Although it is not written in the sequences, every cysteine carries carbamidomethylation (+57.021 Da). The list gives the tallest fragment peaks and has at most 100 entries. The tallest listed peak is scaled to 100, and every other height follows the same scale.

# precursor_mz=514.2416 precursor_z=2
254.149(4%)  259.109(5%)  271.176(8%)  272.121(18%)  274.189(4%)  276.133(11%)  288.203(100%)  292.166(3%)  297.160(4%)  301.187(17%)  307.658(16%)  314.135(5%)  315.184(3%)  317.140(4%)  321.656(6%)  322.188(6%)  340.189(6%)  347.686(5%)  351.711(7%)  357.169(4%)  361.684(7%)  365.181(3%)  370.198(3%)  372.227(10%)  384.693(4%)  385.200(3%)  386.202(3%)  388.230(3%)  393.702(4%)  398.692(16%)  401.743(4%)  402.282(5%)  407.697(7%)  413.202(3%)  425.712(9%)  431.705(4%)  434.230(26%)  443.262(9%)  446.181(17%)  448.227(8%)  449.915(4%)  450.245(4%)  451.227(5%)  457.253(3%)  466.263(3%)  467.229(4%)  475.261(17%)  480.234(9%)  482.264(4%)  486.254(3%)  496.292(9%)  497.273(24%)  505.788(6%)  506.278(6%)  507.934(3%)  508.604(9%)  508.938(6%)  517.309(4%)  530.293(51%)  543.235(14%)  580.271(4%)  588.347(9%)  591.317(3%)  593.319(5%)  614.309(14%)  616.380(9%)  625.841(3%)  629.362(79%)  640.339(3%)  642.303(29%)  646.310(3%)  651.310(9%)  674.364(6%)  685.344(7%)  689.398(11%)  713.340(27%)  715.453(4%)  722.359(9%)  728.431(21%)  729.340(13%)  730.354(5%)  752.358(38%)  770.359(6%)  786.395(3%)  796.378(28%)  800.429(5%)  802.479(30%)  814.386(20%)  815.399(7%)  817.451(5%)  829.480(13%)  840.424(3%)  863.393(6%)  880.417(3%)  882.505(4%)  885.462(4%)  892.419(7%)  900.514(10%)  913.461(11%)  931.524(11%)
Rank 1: FQTAEEFR
Est. probability: 90%
Mods: none
Theoretical neutral mass: 1026.4771 Da
Precursor error: -8.2 ppm
Protein match: Serine/threonine protein kinase (MXAN_6570, Q1CY31)
Neutral mass: 1026.469 Da
Order not shown by the fragments: F7-R8
Marked peaks: 259.109 b2-NH3, 276.133 b2, 322.188 y2, 431.705 y7-H2O++, 448.227 b4, 451.227 y3, 580.271 y4, 651.310 y5, 752.358 y6, 863.393 y7-NH3, 880.417 y7
Another precursor seems to contribute: HRADLEQTLSNVR, 3+, precursor 513.61. Ions: 274.189 y2, 388.230 y3, 475.261 y4, 480.234 b4, 588.347 y5, 593.319 b5, 689.398 y6, 722.359 b6, 817.451 y7

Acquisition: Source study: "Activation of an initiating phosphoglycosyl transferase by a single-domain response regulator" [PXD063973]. Species: Myxococcus xanthus DK 1622. Conditions of this sample: strain: DK1622 background; material: cells. The proteins were cleaved with trypsin. Acquisition details: instrument Orbitrap Exploris 480, fragmentation HCD.